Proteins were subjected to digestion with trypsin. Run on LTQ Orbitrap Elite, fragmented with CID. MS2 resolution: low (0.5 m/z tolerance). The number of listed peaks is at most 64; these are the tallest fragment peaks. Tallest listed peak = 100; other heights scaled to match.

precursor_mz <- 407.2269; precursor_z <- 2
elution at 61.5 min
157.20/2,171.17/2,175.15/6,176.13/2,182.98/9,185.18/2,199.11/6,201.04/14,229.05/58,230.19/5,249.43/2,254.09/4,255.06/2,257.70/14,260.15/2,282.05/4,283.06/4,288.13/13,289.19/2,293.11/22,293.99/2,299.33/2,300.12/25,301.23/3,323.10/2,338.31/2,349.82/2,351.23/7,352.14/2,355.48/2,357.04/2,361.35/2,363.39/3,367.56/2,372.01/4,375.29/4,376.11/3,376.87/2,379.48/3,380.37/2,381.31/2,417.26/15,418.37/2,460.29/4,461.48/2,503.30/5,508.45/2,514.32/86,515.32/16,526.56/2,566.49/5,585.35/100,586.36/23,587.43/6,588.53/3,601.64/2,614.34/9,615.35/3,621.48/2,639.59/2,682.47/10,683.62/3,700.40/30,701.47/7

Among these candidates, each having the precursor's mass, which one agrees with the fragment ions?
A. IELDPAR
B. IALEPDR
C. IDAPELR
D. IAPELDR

The peptide is IDAPELR (C). Count of matched b and y ions: 3 for A, 4 for B, 12 for C and 5 for D.

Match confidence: very high, 99%
Assigned peaks: 157.20 = y1-H2O, 175.15 = y1, 201.04 = a2, 229.05 = b2, 257.70 = y4 2+, 288.13 = y2, 293.11 = y5 2+, 300.12 = b3, 417.26 = y3, 418.37 = y3 isotope, 514.32 = y4, 515.32 = y4 isotope, 585.35 = y5, 586.36 = y5 isotope, 682.47 = y6-H2O, 683.62 = y6-H2O isotope, 700.40 = y6, 701.47 = y6 isotope